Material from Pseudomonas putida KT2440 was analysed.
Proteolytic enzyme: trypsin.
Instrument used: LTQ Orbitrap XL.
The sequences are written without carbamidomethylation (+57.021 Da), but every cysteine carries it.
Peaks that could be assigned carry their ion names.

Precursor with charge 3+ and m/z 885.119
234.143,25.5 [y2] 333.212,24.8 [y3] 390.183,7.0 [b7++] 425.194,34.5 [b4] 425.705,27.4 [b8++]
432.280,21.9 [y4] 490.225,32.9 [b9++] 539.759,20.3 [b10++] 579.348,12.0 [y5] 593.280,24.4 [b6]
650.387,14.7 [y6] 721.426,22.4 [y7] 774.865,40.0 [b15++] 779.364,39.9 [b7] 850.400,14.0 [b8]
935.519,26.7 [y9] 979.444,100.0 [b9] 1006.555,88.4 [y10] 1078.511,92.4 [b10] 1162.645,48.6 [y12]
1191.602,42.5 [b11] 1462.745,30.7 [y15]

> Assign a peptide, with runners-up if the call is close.
HGVMPAWAEVIGDQGVADVAAFVVSK
Conf.: 99%
Other candidates: none close